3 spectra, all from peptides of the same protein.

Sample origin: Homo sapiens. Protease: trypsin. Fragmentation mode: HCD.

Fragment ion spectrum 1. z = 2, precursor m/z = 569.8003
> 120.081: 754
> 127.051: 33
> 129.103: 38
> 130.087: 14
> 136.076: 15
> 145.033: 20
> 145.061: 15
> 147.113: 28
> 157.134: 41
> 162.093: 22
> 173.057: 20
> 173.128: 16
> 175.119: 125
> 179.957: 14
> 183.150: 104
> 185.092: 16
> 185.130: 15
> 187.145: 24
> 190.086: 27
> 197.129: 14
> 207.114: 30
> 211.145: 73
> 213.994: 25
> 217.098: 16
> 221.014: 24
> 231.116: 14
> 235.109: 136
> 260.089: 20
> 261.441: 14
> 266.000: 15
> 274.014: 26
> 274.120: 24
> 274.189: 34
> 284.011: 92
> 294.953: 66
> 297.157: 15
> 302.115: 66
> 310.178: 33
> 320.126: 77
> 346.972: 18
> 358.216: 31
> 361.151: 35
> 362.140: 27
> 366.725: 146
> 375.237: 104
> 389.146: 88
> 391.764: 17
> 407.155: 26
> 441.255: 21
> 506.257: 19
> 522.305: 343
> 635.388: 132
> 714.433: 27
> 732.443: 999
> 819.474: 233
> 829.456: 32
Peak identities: 175.12 [y1], 274.19 [y2], 375.24 [y3], 522.31 [y4], 635.39 [y5], 732.44 [y6], 366.73 [y6^2+], 819.47 [y7], 173.06 [b2], 320.13 [b3], 407.16 [b4], 714.43 [y6-H2O], 358.22 [y6-NH3^2+], 302.12 [b3-H2O], 389.15 [b4-H2O], 145.06 [a2], 183.15 [int(PL-CO)], 185.09 [int(SP)], 207.11 [int(FS-CO)], 211.15 [int(PL)], 217.10 [int(FS-H2O)], 235.11 [int(FS)], 120.08 [imm F]
Peptide: GDFSPLFTVR
Probability: 99%
Alternative assignments: none close

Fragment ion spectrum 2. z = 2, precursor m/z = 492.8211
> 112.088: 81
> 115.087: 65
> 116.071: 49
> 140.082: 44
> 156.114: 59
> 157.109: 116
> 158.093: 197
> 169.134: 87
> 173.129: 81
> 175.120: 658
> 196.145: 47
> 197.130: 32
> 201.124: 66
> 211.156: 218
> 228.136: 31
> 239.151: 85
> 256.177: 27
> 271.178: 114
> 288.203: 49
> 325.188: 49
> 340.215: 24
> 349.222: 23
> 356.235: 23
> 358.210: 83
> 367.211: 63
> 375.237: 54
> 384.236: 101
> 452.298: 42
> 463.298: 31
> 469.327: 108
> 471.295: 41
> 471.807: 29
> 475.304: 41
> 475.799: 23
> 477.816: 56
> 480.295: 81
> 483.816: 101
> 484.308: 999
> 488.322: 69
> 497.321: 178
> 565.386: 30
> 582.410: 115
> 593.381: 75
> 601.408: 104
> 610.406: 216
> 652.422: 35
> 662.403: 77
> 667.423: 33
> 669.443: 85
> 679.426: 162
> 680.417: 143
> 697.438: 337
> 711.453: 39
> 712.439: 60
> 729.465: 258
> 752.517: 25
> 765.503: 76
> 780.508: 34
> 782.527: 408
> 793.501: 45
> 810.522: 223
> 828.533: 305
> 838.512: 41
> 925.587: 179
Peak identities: 175.12 [y1], 288.20 [y2], 375.24 [y3], 488.32 [y4], 601.41 [y5], 729.47 [y6], 828.53 [y7], 256.18 [b2], 384.24 [b3], 497.32 [b4], 610.41 [b5], 697.44 [b6], 349.22 [b6^2+], 810.52 [b7], 157.11 [y1-H2O], 158.09 [y1-NH3], 271.18 [y2-NH3], 358.21 [y3-NH3], 471.30 [y4-NH3], 711.45 [y6-H2O], 712.44 [y6-NH3], 239.15 [b2-NH3], 367.21 [b3-NH3], 480.30 [b4-NH3], 593.38 [b5-NH3], 679.43 [b6-H2O], 680.42 [b6-NH3], 340.22 [b6-H2O^2+], 793.50 [b7-NH3], 469.33 [a4], 582.41 [a5], 669.44 [a6], 782.53 [a7], 483.82 [precursor-H2O^2+], 484.31 [precursor-NH3^2+], 173.13 [int(LS-CO)], 201.12 [int(LS)], 228.14 [int(VQ)], 112.09 [imm R-NH3]
Peptide: RVQILSLR
Probability: 99%
Alternative assignments: none close

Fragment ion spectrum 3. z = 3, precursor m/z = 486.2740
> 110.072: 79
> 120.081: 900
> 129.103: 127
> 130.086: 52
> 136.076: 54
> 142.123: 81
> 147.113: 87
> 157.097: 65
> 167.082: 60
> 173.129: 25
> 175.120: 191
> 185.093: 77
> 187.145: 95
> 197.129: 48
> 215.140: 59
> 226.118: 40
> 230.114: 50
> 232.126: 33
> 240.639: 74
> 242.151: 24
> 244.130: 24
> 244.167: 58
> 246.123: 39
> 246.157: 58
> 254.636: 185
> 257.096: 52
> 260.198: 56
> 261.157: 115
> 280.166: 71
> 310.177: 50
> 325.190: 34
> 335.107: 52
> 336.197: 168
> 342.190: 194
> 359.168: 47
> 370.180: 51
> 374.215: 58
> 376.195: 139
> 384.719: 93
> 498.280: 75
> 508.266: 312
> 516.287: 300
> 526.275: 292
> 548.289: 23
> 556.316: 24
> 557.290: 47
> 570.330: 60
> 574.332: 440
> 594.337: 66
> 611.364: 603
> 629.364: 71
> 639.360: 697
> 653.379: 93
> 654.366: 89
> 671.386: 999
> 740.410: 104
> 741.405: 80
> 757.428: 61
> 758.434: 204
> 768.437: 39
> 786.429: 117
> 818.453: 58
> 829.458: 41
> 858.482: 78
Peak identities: 175.12 [y1], 246.16 [y2], 374.22 [y3], 574.33 [y5], 671.39 [y6], 336.20 [y6^2+], 818.45 [y7], 342.19 [b3], 526.28 [b5], 639.36 [b6], 786.43 [b7], 653.38 [y6-H2O], 508.27 [b5-H2O], 254.64 [b5-H2O^2+], 498.28 [a5], 611.36 [a6], 758.43 [a7], 157.10 [int(PS-CO)], 167.08 [int(PS-H2O)], 185.09 [int(PS)], 242.15 [int(LQ)], 120.08 [imm F]
Peptide: RANPSLFPSLQAR
Probability: 99%
Alternative assignments: none close

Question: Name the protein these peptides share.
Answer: F-box/LRR-repeat protein 14 (FBXL14, Q8N1E6).

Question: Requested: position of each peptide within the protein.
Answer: RANPSLFPSLQAR (56-68), RVQILSLR (72-79), GDFSPLFTVR (402-411).

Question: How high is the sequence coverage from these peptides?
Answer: The peptides cover 31 of the 418 residues, i.e. 7%.